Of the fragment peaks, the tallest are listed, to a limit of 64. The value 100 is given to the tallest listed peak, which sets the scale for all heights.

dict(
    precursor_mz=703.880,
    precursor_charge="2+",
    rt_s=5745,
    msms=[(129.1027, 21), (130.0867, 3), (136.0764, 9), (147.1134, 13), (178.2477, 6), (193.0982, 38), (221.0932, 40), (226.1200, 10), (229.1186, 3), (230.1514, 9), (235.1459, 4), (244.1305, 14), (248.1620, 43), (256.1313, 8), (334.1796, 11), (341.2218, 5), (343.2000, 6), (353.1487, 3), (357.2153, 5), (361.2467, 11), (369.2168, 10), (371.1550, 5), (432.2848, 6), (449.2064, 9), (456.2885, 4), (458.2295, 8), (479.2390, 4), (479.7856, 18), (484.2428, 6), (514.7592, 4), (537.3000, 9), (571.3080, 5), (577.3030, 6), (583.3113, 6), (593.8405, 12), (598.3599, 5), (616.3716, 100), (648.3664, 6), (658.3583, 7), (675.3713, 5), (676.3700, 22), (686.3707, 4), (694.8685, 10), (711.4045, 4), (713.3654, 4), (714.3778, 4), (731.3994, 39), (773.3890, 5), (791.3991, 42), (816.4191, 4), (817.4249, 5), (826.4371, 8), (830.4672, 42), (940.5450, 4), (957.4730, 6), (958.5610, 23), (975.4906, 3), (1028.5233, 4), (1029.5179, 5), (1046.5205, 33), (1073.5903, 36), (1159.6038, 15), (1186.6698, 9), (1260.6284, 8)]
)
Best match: GYLDKVDPSAITK (confidence 99%)
Mods: none
Explained intensity: 87%
Backbone bonds with an ion: 11 of 12
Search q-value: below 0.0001
Stretches of unproven order: P8-S9
Annotation:
y_6	616.3716
y_2	248.1620
b_7	791.3991
y_8	830.4672
b_2	221.0932
y_7	731.3994
a_2	193.0982
y_10	1073.5903
b_10	1046.5205
y_9	958.5610
b_6	676.3700
y_1-H2O	129.1027
y_9^2	479.7856
b_11	1159.6038
int. DK	244.1305
y_1	147.1134
y_11^2	593.8405
b_3	334.1796
y_3	361.2467
int. PSAI	369.2168
y_2-H2O	230.1514
b_4	449.2064
y_10^2	537.3000
y_11	1186.6698
immonium Y	136.0764
int. DKVD	458.2295
int. PSA	256.1313
b_6-H2O	658.3583
b_9-H2O	957.4730
b_5	577.3030
y_4	432.2848
int. DKV	343.2000
b_11-H2O^2	571.3080
int. LDK	357.2153
y_6-H2O	598.3599
b_7-H2O	773.3890
y_12^2	675.3713
b_10-H2O^2	514.7592
b_9-H2O^2	479.2390
y_7-NH3	714.3778
y_9-H2O	940.5450
y_1-NH3	130.0867
b_9	975.4906
int. LD	229.1186

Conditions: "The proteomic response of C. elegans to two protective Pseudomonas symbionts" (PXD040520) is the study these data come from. Sample origin: Caenorhabditis elegans. The study asks how two protective Pseudomonas isolates from the natural C. elegans microbiota change the host proteome. Wild-type worms were raised on peptone-free medium plates with lawns of P. lurida MYb11, P. fluorescens MYb115 or the control E. coli OP50, and were harvested as young adults, with four biological replicates per diet. The proteins were cleaved with trypsin. MS instrument: Orbitrap Fusion Lumos | fragmentation: HCD.